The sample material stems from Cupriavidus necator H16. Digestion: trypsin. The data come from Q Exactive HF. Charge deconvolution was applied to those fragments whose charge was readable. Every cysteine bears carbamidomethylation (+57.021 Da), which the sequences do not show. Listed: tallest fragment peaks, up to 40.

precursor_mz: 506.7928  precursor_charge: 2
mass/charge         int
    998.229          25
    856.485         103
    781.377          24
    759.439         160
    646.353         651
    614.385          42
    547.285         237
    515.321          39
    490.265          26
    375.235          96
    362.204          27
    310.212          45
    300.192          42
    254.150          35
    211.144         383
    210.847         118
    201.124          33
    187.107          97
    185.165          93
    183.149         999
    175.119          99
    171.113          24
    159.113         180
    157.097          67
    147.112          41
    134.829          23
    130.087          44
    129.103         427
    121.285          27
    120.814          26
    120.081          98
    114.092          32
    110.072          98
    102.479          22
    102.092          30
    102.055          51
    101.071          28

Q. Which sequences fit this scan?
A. GVPIVGDSLR, 0.99

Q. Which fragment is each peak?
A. 175.119: y1; 375.235: y3; 490.265: y4; 547.285: y5; 646.353: y6; 759.439: y7; 856.485: y8; 157.097: b2; 254.150: b3; 129.103: a2; 183.149: PI-CO internal; 201.124: SL internal; 211.144: PI internal; 310.212: VPI internal

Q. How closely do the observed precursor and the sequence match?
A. Theoretical m/z 506.7929; mass error -0.2 ppm.

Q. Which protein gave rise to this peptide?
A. D,D-heptose 1,7-bisphosphate phosphatase (gmhB, Q0KEA1), residues 125 to 134.

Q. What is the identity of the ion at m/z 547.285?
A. m/z 547.285 is due to y5, that is, the last 5 residues (GDSLR), charge 1+.